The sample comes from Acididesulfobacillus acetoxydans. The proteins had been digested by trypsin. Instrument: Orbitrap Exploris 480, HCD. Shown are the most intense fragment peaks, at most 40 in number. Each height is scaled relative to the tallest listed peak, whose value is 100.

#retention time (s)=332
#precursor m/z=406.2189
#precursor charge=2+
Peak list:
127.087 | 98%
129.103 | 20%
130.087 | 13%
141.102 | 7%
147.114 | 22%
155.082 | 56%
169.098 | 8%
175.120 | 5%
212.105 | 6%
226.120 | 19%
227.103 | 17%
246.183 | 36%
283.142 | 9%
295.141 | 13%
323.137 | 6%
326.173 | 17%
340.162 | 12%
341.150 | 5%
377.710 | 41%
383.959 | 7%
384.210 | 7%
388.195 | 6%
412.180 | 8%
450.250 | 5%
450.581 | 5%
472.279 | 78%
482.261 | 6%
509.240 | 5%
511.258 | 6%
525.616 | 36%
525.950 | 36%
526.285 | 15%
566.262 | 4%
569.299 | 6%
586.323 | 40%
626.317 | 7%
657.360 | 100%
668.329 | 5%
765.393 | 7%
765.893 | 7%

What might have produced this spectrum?
GPANPEVK [0.99]

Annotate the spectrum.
[(127.087, "a2"), (129.103, "y1-H2O"), (130.087, "y1-NH3"), (141.102, "internal PA-CO"), (147.114, "y1"), (155.082, "b2"), (169.098, "internal PA"), (212.105, "internal NP"), (226.120, "b3"), (227.103, "internal PE"), (246.183, "y2"), (283.142, "internal PAN"), (323.137, "b4-NH3"), (326.173, "internal PEV"), (340.162, "b4"), (341.150, "internal NPE"), (377.710, "y7++"), (472.279, "y4"), (509.240, "internal PANPE"), (566.262, "b6"), (569.299, "y5-NH3"), (586.323, "y5"), (657.360, "y6")]

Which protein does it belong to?
MarR-type HTH domain (DEACI_0670, A0A8S0WW30), residues 4 to 11.